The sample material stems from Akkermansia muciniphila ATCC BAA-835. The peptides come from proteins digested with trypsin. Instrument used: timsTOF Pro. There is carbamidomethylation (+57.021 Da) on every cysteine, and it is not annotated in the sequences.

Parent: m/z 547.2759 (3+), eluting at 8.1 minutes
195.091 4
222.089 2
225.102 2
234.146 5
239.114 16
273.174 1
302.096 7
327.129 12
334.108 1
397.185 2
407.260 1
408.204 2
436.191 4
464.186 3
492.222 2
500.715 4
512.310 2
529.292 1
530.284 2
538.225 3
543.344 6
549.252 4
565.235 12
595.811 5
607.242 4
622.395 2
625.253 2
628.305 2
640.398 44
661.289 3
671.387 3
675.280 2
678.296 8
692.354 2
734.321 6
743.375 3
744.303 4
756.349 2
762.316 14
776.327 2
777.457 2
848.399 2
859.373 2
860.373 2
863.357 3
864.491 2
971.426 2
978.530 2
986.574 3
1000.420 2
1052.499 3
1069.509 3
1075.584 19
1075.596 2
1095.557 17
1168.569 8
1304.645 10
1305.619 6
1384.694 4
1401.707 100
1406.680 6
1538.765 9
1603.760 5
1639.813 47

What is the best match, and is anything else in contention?
THPNDPNSHPPLVSK [99%]

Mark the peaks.
| m/z | ion |
|---|---|
| 234.146 | y2 |
| 543.344 | y5 |
| 640.398 | y6 |
| 777.457 | y7 |
| 864.491 | y8 |
| 978.530 | y9 |
| 1075.584 | y10 |
| 595.811 | y11++ |
| 1304.645 | y12 |
| 1401.707 | y13 |
| 1538.765 | y14 |
| 239.114 | b2 |
| 565.235 | b5 |
| 776.327 | b7 |
| 863.357 | b8 |
| 1000.420 | b9 |
| 500.715 | b9++ |
| 1406.680 | b13 |
| 622.395 | y6-H2O |
| 529.292 | y10-H2O++ |
| 1384.694 | y13-NH3 |
| 692.354 | y13-H2O++ |
| 1639.813 | prec |
| 327.129 | internal PND |
| 436.191 | internal PNSH |
| 464.186 | internal HPND |
| 538.225 | internal PNDPN |
| 625.253 | internal PNDPNS |

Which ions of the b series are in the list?
b2, b5, b7, b8, b9 and b13.